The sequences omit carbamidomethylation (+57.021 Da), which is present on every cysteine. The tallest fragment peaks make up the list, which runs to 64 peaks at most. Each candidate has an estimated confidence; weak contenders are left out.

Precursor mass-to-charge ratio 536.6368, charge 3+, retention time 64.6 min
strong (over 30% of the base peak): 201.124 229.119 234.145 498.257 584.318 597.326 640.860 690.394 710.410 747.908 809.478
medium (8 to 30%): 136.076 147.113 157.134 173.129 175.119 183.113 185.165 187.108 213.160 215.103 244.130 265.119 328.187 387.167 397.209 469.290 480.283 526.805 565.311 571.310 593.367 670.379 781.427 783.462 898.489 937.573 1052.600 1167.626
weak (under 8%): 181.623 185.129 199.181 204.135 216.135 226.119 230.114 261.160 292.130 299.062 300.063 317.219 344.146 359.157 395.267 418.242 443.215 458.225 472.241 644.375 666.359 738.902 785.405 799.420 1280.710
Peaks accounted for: 147.11 y1 | 234.15 y2 | 397.21 y3 | 498.26 y4 | 597.33 y5 | 710.41 y6 | 809.48 y7 | 937.57 y8 | 469.29 y8^2 | 1052.60 y9 | 526.81 y9^2 | 1167.63 y10 | 584.32 y10^2 | 1280.71 y11 | 640.86 y11^2 | 690.39 y12^2 | 747.91 y13^2 | 229.12 b2 | 328.19 b3 | 799.42 b7 | 898.49 b8 | 216.14 y2-H2O | 738.90 y13-H2O^2 | 201.12 a2 | 185.17 internal VI-CO | 187.11 internal DV-CO | 213.16 internal VI | 215.10 internal DV | 244.13 internal DK | 265.12 internal TY | 344.15 internal IDD | 359.16 internal DDK | 443.22 internal DVID | 458.23 internal DDKV | 472.24 internal IDDK | 136.08 Imm-Y
Leading candidate: LDVIDDKVIVTYSK
P(correct): 0.99
Other candidates: -
Mods: none | Chemical formula: C73H122N16O24 | Theoretical neutral mass: 1606.8818 Da | Error: +4.2 ppm | Share of listed intensity explained: 80% | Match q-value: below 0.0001 | Source protein: Cation-independent mannose-6-phosphate receptor (Igf2r, A0A8C2MX50) | Residues: 2066-2079 | Organism: Cricetulus griseus | Order not fixed by the main ion series: none

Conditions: Organism(s): Cricetulus griseus. The sample: strain: CHO-K1GS (non-antibody producing); material: cell pellet; medium: CD FortiCHO with 4 mM L-glutamine; treatment: cycloheximide before harvest; dose: 100 µg/ml for 5 min; time: 96 h (exponential phase). Proteins were cut into peptides with trypsin. Mass spectrometer Orbitrap Eclipse, fragmentation HCD.